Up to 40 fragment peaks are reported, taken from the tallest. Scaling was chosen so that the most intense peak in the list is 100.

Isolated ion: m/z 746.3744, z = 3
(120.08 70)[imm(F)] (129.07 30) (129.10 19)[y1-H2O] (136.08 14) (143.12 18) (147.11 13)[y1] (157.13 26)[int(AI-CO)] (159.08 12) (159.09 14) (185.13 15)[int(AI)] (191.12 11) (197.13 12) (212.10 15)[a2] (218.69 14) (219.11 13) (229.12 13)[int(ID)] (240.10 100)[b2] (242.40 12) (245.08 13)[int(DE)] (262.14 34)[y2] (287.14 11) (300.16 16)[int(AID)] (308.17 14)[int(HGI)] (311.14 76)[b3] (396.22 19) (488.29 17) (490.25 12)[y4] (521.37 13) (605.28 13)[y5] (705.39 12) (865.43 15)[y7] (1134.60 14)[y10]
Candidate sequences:
1. [-17.0265]-QQAIDAVEQHGIVFIDEVDK [90%]
PTMs: cyclisation to pyroglutamate on the N-terminus
Explained intensity: 68%
Bonds covered: 8 of 19
Protein's organism: Proteus mirabilis

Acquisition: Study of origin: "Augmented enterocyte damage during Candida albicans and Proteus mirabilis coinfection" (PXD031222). The study covers Candida albicans and Proteus mirabilis HI4320. Conditions of this sample: strain: HI4320; medium: KBM cell culture medium; treatment: none (unconditioned medium); time: 5 h. Protein cleavage by trypsin. Recorded on Q Exactive HF.